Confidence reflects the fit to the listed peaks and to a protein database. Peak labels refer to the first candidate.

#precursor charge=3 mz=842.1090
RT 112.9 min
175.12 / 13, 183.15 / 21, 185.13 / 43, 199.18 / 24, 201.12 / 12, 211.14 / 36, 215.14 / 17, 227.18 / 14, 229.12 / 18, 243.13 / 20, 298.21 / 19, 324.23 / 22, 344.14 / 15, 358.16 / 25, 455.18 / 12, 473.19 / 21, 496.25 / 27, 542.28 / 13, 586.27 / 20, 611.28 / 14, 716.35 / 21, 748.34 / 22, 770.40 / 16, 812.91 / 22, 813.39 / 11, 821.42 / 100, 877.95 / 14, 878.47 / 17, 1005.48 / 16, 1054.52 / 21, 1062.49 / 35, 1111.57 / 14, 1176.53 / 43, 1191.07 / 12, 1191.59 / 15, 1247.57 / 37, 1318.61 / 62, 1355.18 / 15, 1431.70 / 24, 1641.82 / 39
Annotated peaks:
- 175.12: y1
- 183.15: internal-IP-CO
- 185.13: b2
- 199.18: internal-LL-CO
- 201.12: internal-TV
- 211.14: internal-IP
- 215.14: internal-LE-CO
- 227.18: internal-LL
- 229.12: internal-DL
- 243.13: internal-LE
- 298.21: b3
- 324.23: internal-IPI
- 344.14: internal-DLD
- 358.16: internal-LED
- 473.19: internal-EDLD
- 496.25: y4
- 542.28: b5
- 611.28: y5
- 716.35: y14^2
- 748.34: y6
- 770.40: b7
- 812.91: y16-NH3^2
- 821.42: y16^2
- 877.95: y17^2
- 1005.48: y9
- 1062.49: y10
- 1176.53: y11
- 1247.57: y12
- 1318.61: y13
- 1431.70: y14
- 1641.82: y16
Best hit: ALLEDLDIPIIAANGGTVHDTGYR
ID confidence: 99%
Mods: none | Share of listed intensity explained: 86% | Bonds covered: 15 of 23 | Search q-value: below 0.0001 | Protein match: Hydrolase (BATR1942_15815, A0ABM5M208) | Residues: 50-73 | Precursor neutral mass: 2523.305 Da | Order taken from the database: A1-L2, E4-D5, L6-D7, P9-I10, G16-V18, T21-Y23

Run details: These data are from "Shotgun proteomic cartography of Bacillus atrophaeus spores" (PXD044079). In terms of species, the sample is from Bacillus atrophaeus ATCC 9372. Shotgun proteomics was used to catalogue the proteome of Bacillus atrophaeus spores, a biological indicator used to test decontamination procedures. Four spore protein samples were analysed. Sample details: strain: ATCC 9372; material: spores; extract: SDS-PAGE single band, trypsin digest. The protein sample was treated with trypsin for digestion. Instrument | Q Exactive HF.